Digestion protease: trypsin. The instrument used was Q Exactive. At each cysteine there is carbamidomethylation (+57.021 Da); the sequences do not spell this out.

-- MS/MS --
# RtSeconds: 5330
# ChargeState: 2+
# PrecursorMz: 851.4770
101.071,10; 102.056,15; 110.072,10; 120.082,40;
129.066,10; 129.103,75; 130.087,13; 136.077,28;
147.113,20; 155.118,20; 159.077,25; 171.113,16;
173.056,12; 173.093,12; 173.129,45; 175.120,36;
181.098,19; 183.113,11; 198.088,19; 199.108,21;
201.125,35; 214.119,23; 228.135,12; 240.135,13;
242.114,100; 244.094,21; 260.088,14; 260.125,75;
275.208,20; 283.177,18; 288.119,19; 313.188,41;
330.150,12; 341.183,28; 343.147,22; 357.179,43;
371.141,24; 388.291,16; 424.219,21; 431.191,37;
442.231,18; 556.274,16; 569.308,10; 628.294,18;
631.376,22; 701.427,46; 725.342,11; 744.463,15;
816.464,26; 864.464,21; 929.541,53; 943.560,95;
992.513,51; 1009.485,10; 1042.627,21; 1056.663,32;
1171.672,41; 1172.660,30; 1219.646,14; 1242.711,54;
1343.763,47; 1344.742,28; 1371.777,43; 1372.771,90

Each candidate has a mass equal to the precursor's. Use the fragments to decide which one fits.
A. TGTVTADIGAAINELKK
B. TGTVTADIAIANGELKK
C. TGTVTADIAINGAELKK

Candidate A, TGTVTADIGAAINELKK. For the b and y ions, the match counts are 11 for A, 9 for B and 9 for C.

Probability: 99%
Labelled peaks: 102.06 E immonium | 129.10 y1-H2O | 130.09 y1-NH3 | 147.11 y1 | 159.08 b2 | 242.11 b3-H2O | 260.13 b3 | 275.21 y2 | 288.12 internal TAD | 313.19 internal IGAA | 341.18 b4-H2O | 357.18 internal INE | 388.29 y3 | 442.23 b5-H2O | 628.29 b7-H2O | 631.38 y5 | 744.46 y6 | 943.56 y9 | 1171.67 y11 | 1242.71 y12 | 1343.76 y13